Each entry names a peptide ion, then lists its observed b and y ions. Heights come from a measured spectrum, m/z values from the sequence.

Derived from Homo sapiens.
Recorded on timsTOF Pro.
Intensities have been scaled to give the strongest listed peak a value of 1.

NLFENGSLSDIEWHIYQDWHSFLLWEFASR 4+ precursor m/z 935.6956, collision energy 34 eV
-----
(375.203, 0.78) "b3"
(480.257, 0.65) "y4"
(504.245, 0.73) "b4"
(618.288, 1.00) "b5"
(789.896, 0.62) "y12++"
-----

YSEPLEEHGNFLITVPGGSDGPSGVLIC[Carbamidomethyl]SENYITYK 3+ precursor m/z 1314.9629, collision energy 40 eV
-----
(900.945, 0.93) "y16++"
(985.426, 0.31) "b8"
(1107.523, 1.00) "y21++"
(1177.519, 0.56) "y9"
(1383.685, 0.82) "b27++"
(1529.727, 0.36) "b13"
-----

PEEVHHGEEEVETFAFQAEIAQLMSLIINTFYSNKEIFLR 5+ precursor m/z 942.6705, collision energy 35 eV
-----
(455.214, 0.57) "b4"
(587.244, 0.50) "b10++"
(636.778, 0.43) "b11++"
(658.854, 0.35) "y10++"
(677.398, 0.04) "y5"
(709.377, 0.27) "y11++"
(751.823, 0.38) "b13++"
(766.399, 1.00) "y12++"
(822.941, 0.61) "y13++"
(825.358, 0.37) "b14++"
(860.876, 0.31) "b15++"
(879.483, 0.69) "y14++"
(915.396, 0.14) "b8"
(934.410, 0.49) "b16++"
(936.025, 0.34) "y15++"
(979.541, 0.28) "y16++"
(998.440, 0.22) "b17++"
(1033.958, 0.40) "b18++"
(1044.438, 0.30) "b9"
(1045.061, 0.33) "y17++"
(1098.479, 0.34) "b19++"
(1101.603, 0.32) "y18++"
(1155.021, 0.34) "b20++"
(1165.632, 0.41) "y19++"
(1169.631, 0.16) "y9"
(1190.540, 0.25) "b21++"
(1201.151, 0.04) "y20++"
(1254.569, 0.37) "b22++"
(1322.214, 0.30) "y22++"
-----

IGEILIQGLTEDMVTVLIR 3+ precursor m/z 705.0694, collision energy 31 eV
-----
(401.287, 0.72) "y3"
(413.239, 0.47) "b4"
(526.324, 0.91) "b5"
(601.403, 1.00) "y5"
(639.408, 0.82) "b6"
(700.472, 0.55) "y6"
(824.488, 0.67) "b8"
(831.512, 0.15) "y7"
(1075.582, 0.18) "y9"
-----

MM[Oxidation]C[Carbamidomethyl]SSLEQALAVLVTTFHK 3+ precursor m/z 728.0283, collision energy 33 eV
-----
(431.240, 0.25) "y3"
(439.114, 1.00) "b3"
(633.336, 0.34) "y5"
(732.404, 0.69) "y6"
(845.488, 0.08) "y7"
(855.305, 0.40) "b7"
(872.486, 0.63) "y16++"
(944.556, 0.07) "y8"
(983.363, 0.72) "b8"
(1015.594, 0.30) "y9"
(1054.400, 0.55) "b9"
(1128.678, 0.32) "y10"
-----

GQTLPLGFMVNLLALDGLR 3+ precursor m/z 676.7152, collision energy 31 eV
-----
(345.224, 1.00) "y3"
(573.336, 0.52) "y5"
(644.373, 0.70) "y6"
(757.457, 0.84) "y7"
(814.963, 0.90) "y15++"
(870.541, 0.34) "y8"
(984.584, 0.28) "y9"
-----

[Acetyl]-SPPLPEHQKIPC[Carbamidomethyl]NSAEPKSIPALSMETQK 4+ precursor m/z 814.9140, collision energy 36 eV
-----
(723.334, 0.45) "y6"
(800.394, 0.62) "b7"
(814.398, 0.90) "b14++"
(815.429, 0.47) "y15++"
(836.418, 0.98) "y7"
(907.455, 0.53) "y8"
(914.438, 1.00) "b16++"
(928.452, 0.55) "b8"
-----

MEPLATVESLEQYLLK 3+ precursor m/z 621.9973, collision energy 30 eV
-----
(358.143, 1.00) "b3"
(497.284, 0.64) "y8++"
(611.340, 0.40) "y10++"
(643.312, 0.39) "b6"
(664.403, 0.37) "y5"
(793.445, 0.73) "y6"
(871.423, 0.58) "b8"
(958.455, 0.36) "b9"
-----

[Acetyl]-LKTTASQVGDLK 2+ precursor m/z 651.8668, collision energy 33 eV
-----
(260.197, 0.55) "y2"
(557.329, 0.59) "b5"
(644.361, 0.58) "b6"
(772.420, 1.00) "b7"
(871.488, 0.51) "b8"
(928.510, 0.69) "b9"
(1043.537, 0.34) "b10"
(1156.621, 0.23) "b11"
-----

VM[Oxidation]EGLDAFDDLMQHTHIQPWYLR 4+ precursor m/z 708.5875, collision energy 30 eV
-----
(376.154, 0.79) "b3"
(556.804, 0.82) "y8++"
(637.346, 0.43) "y4"
(661.286, 0.76) "b6"
(732.323, 1.00) "b7"
(734.398, 0.83) "y5"
(862.457, 0.70) "y6"
(919.462, 0.53) "y14++"
(976.975, 0.78) "y15++"
(1222.530, 0.34) "b11"
-----

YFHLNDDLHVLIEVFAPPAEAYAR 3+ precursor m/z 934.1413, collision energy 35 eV
-----
(437.725, 0.89) "y8++"
(561.282, 0.61) "b4"
(627.799, 0.68) "b10++"
(684.341, 0.21) "b11++"
(777.389, 0.51) "y7"
(790.352, 0.52) "b6"
(805.404, 0.84) "b13++"
(854.938, 1.00) "b14++"
(874.442, 0.70) "y8"
(905.379, 0.28) "b7"
(928.473, 0.95) "b15++"
(945.479, 0.13) "y9"
(963.991, 0.21) "b16++"
(1092.547, 0.36) "y10"
-----

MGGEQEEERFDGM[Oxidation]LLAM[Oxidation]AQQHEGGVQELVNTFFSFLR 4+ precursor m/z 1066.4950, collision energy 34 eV
-----
(522.303, 0.15) "y4"
(669.372, 1.00) "y5"
(816.440, 0.62) "y6"
(917.488, 0.99) "y7"
(1031.531, 0.31) "y8"
(1078.458, 0.90) "b19++"
-----